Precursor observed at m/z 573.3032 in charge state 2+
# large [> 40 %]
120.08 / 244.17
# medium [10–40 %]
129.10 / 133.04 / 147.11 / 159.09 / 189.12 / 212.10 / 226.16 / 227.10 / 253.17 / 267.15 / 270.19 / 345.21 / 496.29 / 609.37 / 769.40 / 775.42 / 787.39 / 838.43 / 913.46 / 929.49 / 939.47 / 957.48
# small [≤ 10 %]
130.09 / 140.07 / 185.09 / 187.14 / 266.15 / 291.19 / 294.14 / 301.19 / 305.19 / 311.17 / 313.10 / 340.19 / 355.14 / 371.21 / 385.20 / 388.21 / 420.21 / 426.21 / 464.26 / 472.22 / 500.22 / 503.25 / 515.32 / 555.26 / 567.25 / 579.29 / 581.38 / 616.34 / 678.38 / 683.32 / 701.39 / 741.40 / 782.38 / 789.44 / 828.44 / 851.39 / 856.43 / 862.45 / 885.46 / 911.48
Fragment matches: 189.12: y2 +LG, 270.19: b2 +LR, 496.29: b4 +PE, 609.37: b5 +L, 305.19: b5++, 769.40: b6 +C[+57.0215], 385.20: b6++, 856.43: b7 +S, 957.48: b8 +T, 253.17: b2-NH3, 838.43: b7-H2O, 420.21: b7-NH3++, 939.47: b8-H2O, 581.38: a5, 741.40: a6, 828.44: a7, 929.49: a8, 340.19: internal-PEL, 500.22: internal-PELC[+57.0215], 133.04: Imm-C(cam)
Proposed peptides:
#1 LRPELC[+57.0215]STLG	very strong, 99%
PTMs: carbamidomethylation on C6; Elemental formula: C48H84N14O16S; Calculated mass: 1144.5910 Da; Matched intensity: 36%; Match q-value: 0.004; Peptide ends: one end was not made by the enzyme; Order not shown by the fragments: L1-R2, P3-E4, L9-G10

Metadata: Species sampled: Mus musculus. Sample conditions: material: small intestine-derived extracellular vesicles; treatment: high-fat diet; extract: ultracentrifugation and sucrose cushion EV pellet. Digested with trypsin. The mass spectrometer was Q Exactive HF.